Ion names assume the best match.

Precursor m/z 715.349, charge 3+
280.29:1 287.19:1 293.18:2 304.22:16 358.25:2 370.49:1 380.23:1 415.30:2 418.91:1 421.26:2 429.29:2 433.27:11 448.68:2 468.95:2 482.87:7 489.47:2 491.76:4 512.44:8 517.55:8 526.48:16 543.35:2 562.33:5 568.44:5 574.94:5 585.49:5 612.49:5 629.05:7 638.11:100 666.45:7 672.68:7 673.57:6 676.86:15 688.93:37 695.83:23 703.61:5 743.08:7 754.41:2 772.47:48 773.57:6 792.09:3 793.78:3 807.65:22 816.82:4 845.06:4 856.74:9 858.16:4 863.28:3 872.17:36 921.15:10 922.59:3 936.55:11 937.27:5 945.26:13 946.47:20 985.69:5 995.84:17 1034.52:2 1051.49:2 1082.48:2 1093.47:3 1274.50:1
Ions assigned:
304.22	y2
358.25	b1
415.30	y3-H2O
429.29	b2
433.27	y3
482.87	b7++
526.48	b8++
562.33	y4
568.44	b3-NH3
574.94	b9++
585.49	b3
638.11	b11-H3PO4++
703.61	y12++
743.08	b13-H3PO4++
754.41	y6-H2O
772.47	y6
773.57	y6 iso1
792.09	b13++
807.65	b14-H3PO4++
845.06	y16-H3PO4++
856.74	b14++
872.17	b15-H3PO4++
921.15	b15++
936.55	b16-H3PO4++ or a7
946.47	b7-H2O
985.69	b16++
1051.49	b8
1082.48	y10-H3PO4
1093.47	y9
Best candidate: (+229.16)-QARPGPQSPGS(+79.97)PLEEER (prob. 99%)
PTMs: a TMT 6/10/11-plex tag on the N-terminus and phosphorylation on S11
Calculated mass: 2143.0262 Da
Intensity explained: 65%
Bonds covered: 12 of 16
Measured neutral mass: 2143.025 Da

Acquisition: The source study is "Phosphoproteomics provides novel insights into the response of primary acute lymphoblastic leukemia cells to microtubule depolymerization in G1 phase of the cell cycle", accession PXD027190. In terms of species, the sample is from Homo sapiens. The sample: strain: ALL-5 primary acute lymphoblastic leukemia cells; material: cells (G1 phase, elutriated); health: acute lymphoblastic leukemia; medium: Iscove's Modified Dulbecco's Medium with supplements; extract: phosphopeptide enriched (TiO2 and Fe-NTA). Proteins were cut into peptides with trypsin. Measurements were performed with Orbitrap Fusion Lumos as the instrument. Fragment masses are of low resolution, good to about 0.5 m/z.